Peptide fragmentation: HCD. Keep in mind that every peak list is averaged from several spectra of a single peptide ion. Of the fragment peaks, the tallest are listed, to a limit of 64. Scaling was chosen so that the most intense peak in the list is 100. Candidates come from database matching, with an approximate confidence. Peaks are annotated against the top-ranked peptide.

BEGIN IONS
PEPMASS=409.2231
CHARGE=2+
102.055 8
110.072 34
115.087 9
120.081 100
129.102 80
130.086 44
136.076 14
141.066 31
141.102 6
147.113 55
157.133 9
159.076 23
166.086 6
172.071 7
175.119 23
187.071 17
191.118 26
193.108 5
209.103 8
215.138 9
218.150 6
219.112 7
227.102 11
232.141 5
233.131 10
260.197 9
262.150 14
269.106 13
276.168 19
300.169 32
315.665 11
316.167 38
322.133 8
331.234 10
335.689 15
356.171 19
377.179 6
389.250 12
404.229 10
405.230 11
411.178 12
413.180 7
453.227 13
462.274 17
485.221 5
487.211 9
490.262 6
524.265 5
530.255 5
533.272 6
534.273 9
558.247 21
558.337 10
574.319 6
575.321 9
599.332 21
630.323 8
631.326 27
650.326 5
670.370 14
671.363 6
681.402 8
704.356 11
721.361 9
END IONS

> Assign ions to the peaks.
147.113 = y1 +K, 260.197 = y2 +I, 331.234 = y3 +A, 462.274 = y4 +M, 599.332 = y5 +H, 300.169 = y5^2+, 670.370 = y6 +A, 335.689 = y6^2+, 219.112 = b2 +FA, 356.171 = b3 +H, 487.211 = b4 +M, 558.247 = b5 +A, 129.102 = y1-H2O, 130.086 = y1-NH3, 191.118 = a2, 530.255 = a5, 209.103 = int AH, 269.106 = int HM, 316.167 = int MAI, 411.178 = int AHMA, 453.227 = int HMAI, 110.072 = H immonium, 120.081 = F immonium, 671.363 = y6 isotope

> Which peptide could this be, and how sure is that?
FAHMAIK
Confidence in the match: 99%
Not ruled out: none